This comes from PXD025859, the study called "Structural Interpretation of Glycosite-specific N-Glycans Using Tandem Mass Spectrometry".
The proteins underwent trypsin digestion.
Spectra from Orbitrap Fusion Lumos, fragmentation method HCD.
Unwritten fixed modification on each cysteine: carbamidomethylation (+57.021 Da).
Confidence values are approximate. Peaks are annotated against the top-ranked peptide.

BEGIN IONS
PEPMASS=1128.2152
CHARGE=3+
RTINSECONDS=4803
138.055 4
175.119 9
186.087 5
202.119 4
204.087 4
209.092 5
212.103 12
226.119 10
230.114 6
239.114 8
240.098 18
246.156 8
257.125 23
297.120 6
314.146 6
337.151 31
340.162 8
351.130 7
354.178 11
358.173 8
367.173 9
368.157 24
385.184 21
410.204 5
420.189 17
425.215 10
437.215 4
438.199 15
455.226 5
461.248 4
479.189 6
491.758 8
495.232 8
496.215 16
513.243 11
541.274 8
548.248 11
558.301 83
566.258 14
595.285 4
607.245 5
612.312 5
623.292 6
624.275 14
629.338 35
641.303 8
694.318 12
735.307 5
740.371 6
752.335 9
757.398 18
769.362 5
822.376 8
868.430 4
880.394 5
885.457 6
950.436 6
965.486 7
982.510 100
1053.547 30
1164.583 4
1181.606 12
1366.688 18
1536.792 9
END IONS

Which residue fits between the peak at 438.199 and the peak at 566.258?
The gap amounts to 128.059; the matching residue is glutamine (Q) at residue mass 128.059.

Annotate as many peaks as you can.
- y1, 175.119
- y2, 246.156
- y4, 461.248
- y5, 558.301
- y6, 629.338
- y7, 757.398
- y8, 885.457
- y9, 982.510
- y9++, 491.758
- y10, 1053.547
- y11, 1181.606
- y13, 1366.688
- y15, 1536.792
- b2, 209.092
- b3, 337.151
- b4, 438.199
- b5, 566.258
- b6, 694.318
- b7, 822.376
- b8, 950.436
- y5-NH3, 541.274
- y6-NH3, 612.312
- y7-NH3, 740.371
- y8-NH3, 868.430
- y9-NH3, 965.486
- y11-NH3, 1164.583
- b4-H2O, 420.189
- b5-H2O, 548.248
- a4, 410.204
- QG internal, 186.087
- QT-CO internal, 202.119
- QT-H2O internal, 212.103
- PQ internal, 226.119
- QT internal, 230.114
- QQ internal, 257.125
- QQG internal, 314.146
- QTQ-H2O internal, 340.162
- PQQ internal, 354.178
- QTQ internal, 358.173
- QQQ internal, 385.184
- QQAP internal, 425.215
- PQTQ internal, 455.226
- QQQQ internal, 513.243

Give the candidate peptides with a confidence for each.
[-17.0265]-QPQTQQQQQQQQQQQGLGQQAPQQAPSQAR
ID confidence: 0.99

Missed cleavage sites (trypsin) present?
No.

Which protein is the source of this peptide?
Protein bassoon (Bsn, O88737, Mus musculus), residues 3784 to 3813.

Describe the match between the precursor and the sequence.
Calculated m/z 1128.2126 implies an error of +2.3 ppm.